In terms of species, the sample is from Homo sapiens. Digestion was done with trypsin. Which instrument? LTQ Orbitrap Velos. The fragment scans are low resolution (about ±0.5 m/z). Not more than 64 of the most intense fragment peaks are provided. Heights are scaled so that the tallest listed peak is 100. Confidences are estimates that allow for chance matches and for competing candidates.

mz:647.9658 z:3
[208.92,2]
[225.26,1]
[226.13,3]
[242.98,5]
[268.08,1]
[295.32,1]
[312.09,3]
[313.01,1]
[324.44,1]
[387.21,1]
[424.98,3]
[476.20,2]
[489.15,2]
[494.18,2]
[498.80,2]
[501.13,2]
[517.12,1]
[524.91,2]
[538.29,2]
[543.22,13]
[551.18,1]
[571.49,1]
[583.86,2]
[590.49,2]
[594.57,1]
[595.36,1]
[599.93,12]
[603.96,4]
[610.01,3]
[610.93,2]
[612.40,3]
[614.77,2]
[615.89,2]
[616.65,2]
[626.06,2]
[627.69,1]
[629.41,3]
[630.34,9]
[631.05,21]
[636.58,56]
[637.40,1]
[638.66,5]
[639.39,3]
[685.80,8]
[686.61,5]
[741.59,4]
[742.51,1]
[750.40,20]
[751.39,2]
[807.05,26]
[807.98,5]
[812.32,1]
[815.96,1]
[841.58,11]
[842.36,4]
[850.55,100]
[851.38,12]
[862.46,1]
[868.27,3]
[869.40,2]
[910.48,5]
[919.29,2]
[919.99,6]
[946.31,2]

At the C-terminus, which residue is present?
It is lysine (K).

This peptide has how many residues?
18 amino acid residues.

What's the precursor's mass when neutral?
Take the m/z, subtract 1.00728, multiply what remains by 3, and you get 1940.876 Da.

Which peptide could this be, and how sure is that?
{"NQSLEGDTTKGTSEMSEK": 0.99}

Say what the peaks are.
b(2)-NH3 (226.13); b(2) (242.98); y(11)++ (599.93); b(6)-NH3 (612.40); b(6) (629.41); y(13)++ (685.80); y(14)++ (750.40); y(15)++ (807.05); y(16)-H2O++ (841.58); y(16)++ (850.55); y(8) (868.27); y(8) M+1 (869.40)

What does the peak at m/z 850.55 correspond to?
m/z 850.55: y(16)++, the last 16 residues (SLEGDTTKGTSEMSEK), charge 2+.

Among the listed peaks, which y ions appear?
y8, y11, y13, y14, y15 and y16.

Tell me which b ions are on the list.
b2 and b6.

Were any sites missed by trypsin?
1: after K10.